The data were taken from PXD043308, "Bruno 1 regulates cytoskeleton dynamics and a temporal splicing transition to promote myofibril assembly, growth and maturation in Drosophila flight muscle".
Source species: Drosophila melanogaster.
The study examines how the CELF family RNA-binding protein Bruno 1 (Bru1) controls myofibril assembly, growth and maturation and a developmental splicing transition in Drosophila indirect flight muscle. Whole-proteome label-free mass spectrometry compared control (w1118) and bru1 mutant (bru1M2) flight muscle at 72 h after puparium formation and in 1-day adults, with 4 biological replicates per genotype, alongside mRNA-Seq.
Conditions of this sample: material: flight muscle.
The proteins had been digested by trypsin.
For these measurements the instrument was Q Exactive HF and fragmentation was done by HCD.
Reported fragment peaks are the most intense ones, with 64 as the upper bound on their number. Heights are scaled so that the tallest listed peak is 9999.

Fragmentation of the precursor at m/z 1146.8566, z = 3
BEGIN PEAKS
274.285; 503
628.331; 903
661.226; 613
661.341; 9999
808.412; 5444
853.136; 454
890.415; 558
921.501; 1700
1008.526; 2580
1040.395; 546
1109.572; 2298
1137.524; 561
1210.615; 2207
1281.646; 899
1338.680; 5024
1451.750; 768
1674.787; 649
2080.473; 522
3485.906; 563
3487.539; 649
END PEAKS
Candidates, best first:
  GVDSISC[+57.0215]TGM[+15.9949]ATIC[+57.0215]NM[+15.9949]GAEIGATTSLFPFNQR	90%
PTMs: carbamidomethylation on C7, oxidation on M10, carbamidomethylation on C14 and oxidation on M16
Elemental formula: C142H228N40O51S4
Calculated monoisotopic mass: 3437.5360 Da
Backbone bonds with an ion: 9 of 31
Organism: Drosophila melanogaster
Measured neutral mass: 3437.548 Da
Order taken from the database: G1-E19, P28-R32
Fragment annotation:
y5 661.34
y6 808.41
y12 1338.68
y8 1008.53
y9 1109.57
y10 1210.62
y7 921.50
y11 1281.65
y13 1451.75